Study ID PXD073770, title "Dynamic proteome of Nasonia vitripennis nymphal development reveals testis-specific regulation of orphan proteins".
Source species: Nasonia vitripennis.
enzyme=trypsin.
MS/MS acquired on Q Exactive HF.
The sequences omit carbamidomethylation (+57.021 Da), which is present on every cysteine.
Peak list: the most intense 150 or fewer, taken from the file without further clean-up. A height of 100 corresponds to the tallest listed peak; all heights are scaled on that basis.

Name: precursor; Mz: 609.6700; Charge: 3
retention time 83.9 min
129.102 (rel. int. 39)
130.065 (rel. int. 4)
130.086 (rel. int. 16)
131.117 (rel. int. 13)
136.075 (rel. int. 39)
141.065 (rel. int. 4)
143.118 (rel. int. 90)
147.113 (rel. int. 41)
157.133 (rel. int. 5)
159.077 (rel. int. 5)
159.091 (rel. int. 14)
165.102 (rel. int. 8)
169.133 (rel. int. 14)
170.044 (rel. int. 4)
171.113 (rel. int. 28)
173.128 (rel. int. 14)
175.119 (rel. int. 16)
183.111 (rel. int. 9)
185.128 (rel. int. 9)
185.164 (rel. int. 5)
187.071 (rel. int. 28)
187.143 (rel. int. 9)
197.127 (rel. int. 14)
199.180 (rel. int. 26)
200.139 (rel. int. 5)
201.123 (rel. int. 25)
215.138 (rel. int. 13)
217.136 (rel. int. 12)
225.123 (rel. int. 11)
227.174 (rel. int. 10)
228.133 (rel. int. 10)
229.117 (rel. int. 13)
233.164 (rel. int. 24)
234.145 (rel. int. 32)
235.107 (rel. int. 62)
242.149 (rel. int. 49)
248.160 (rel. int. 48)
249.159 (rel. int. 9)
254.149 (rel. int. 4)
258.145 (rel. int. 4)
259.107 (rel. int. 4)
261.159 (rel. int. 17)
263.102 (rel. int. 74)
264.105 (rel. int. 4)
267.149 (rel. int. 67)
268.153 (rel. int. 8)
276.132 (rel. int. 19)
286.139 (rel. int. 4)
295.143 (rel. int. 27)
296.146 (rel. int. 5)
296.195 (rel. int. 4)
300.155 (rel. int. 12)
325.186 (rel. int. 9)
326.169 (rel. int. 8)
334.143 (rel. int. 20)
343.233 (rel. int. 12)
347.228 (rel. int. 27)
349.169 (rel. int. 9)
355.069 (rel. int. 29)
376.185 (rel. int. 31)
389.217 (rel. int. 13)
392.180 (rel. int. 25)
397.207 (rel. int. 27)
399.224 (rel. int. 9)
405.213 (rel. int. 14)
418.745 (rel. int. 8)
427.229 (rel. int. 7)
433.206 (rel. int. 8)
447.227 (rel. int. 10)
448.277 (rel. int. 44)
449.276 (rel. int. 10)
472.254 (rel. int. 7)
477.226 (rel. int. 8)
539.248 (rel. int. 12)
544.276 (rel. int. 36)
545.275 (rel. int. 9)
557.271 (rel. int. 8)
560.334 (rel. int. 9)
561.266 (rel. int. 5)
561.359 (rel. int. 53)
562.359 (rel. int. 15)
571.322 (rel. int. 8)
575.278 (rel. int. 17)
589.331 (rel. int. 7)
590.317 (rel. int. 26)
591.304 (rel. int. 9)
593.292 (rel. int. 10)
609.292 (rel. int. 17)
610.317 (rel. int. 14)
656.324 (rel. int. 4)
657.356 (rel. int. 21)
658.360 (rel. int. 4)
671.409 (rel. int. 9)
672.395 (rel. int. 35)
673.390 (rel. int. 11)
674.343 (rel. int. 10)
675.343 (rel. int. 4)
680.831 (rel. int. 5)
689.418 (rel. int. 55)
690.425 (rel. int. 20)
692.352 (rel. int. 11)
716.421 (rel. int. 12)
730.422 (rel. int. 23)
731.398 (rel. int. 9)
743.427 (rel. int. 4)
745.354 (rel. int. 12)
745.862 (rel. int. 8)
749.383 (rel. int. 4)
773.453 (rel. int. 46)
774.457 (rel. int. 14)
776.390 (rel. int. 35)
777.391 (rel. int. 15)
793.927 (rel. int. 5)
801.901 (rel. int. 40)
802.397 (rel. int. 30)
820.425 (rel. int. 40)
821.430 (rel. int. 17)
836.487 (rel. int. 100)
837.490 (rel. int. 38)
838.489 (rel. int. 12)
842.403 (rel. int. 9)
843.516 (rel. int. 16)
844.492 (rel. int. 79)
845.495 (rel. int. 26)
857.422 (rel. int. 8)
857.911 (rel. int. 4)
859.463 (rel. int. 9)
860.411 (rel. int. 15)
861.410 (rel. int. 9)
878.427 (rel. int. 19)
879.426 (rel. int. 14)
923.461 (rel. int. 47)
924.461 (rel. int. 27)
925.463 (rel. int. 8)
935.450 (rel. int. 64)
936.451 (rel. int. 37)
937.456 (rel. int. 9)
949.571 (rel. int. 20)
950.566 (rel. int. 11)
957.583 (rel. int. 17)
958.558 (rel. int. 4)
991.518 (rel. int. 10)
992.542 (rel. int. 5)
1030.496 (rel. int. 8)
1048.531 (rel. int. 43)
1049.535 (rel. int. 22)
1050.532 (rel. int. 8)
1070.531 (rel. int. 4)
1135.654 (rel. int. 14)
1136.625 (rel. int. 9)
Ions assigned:
y1-H2O 129.102
y1-NH3 130.086
Y immonium 136.075
y1 147.113
b2-NH3 225.123
b2 242.149
y2 248.160
internal TVG 258.145
internal VGE 286.139
internal GEL 300.155
y3 347.228
internal LFQ 389.217
internal VGEL 399.224
b3 405.213
y7++ 418.745
y4 448.277
y4 iso1 449.276
y5 561.359
y5 iso1 562.359
b5-H2O 575.278
b5 593.292
y6-H2O 671.409
y6-NH3 672.395
y6 689.418
y6 iso1 690.425
b7 749.383
y7 836.487
y7 iso1 837.490
y7 iso2 838.489
b8-H2O 860.411
b8-H2O iso1 861.410
b8 878.427
b8 iso1 879.426
y8 949.571
Ranked matches:
#1 IQYSTVGELFQLTVTK [0.99]
Monoisotopic mass: 1825.9826 Da; Explained intensity: 29%